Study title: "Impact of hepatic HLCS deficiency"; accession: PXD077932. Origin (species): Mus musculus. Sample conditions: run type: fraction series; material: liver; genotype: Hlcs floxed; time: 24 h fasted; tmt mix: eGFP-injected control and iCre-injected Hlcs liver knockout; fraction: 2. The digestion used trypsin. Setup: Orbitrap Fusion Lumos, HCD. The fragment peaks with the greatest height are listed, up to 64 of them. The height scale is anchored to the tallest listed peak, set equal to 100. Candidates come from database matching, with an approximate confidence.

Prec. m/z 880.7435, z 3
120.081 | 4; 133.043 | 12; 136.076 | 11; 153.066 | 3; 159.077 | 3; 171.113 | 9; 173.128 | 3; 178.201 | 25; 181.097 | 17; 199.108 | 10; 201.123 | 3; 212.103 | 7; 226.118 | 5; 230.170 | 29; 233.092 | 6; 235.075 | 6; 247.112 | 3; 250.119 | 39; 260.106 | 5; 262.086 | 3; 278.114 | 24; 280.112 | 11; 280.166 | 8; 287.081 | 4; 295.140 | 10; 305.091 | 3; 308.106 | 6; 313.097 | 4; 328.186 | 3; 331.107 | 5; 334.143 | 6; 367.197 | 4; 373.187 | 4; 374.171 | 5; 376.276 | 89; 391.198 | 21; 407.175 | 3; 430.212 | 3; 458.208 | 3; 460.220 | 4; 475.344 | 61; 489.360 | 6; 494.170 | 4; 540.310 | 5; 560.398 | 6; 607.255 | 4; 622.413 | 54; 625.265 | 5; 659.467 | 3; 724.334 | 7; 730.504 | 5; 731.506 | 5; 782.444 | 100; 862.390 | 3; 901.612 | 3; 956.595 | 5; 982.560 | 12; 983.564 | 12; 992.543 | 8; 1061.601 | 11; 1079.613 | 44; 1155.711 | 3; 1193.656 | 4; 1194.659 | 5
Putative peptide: NYLSM(+15.99)VGSC(+57.02)C(+57.02)TSANPTVC(+57.02)FVK(+229.16), 0.99
Modifications: oxidation on M5, carbamidomethylation on C9, carbamidomethylation on C10, carbamidomethylation on C18 and a TMT 6/10/11-plex tag on K21
Chemical formula: C108[13C]4H179N28[15N]O36S4
Theoretical neutral mass: 2639.2055 Da
Mass error: +1.2 ppm
Bonds covered: 11 of 20
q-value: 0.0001
Protein's organism: Mus musculus
Residues whose order the peaks leave open: N1-Y2, S4-M5, G7-A13, T16-V17
Ion assignments: 120.081 [immonium F]; 133.043 [immonium C(cam)]; 136.076 [immonium Y]; 159.077 [SA internal]; 171.113 [PT-CO internal]; 173.128 [LS-CO internal]; 181.097 [PT-H2O internal]; 199.108 [PT internal]; 201.123 [LS internal]; 212.103 [NP internal]; 230.170 [tag ion]; 235.075 [SM(+15.99) internal]; 247.112 [M(+15.99)V internal]; 250.119 [a2]; 260.106 [b2-H2O]; 262.086 [C(+57.02)T internal]; 278.114 [b2]; 280.112 [C(+57.02)F-CO internal]; 287.081 [GSC(+57.02)-H2O internal]; 305.091 [GSC(+57.02) internal]; 308.106 [C(+57.02)F internal]; 334.143 [SM(+15.99)V internal]; 373.187 [b3-H2O]; 374.171 [b3-NH3]; 376.276 [y1]; 391.198 [b3]; 407.175 [VC(+57.02)F internal]; 458.208 [PTVC(+57.02) internal]; 460.220 [b4-H2O]; 475.344 [y2]; 540.310 [y7++]; 607.255 [b5-H2O]; 622.413 [y3]; 625.265 [b5]; 724.334 [b6]; 782.444 [y4]; 982.560 [y6]; 983.564 [y6 M+1]; 1061.601 [y7-H2O]; 1079.613 [y7]; 1193.656 [y8]; 1194.659 [y8 M+1]